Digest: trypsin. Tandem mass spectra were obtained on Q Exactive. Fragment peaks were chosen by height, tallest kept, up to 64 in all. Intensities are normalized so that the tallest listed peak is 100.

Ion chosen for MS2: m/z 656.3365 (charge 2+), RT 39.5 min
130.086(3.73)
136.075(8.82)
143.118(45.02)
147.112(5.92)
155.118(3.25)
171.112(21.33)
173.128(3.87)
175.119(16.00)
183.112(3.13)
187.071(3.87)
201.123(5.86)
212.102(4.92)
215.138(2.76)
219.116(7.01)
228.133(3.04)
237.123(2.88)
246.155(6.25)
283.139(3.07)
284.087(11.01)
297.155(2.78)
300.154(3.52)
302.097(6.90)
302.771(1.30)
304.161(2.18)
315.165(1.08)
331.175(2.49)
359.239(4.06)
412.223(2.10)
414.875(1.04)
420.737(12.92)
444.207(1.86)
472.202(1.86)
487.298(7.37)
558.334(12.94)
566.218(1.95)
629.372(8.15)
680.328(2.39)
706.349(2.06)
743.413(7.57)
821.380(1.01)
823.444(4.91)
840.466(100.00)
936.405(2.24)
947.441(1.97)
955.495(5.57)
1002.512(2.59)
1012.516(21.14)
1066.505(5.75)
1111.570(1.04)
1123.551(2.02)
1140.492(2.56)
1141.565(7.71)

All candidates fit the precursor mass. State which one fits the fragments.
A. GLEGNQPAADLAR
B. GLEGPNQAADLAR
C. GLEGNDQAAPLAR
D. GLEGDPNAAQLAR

Choose D, GLEGDPNAAQLAR.

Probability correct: 99%
Peak labels:
143.12 a2
171.11 b2
175.12 y1
187.07 int. EG
212.10 int. PN
246.16 y2
283.14 int. PNA
284.09 int. EGD-H2O
300.15 b3
302.10 int. EGD
359.24 y3
412.22 y8-NH3++
420.74 y8++
444.21 a5
472.20 b5
487.30 y4
558.33 y5
629.37 y6
743.41 y7
823.44 y8-NH3
840.47 y8
936.41 b10-NH3
955.50 y9
1012.52 y10
1066.51 b11
1123.55 y11-H2O
1141.57 y11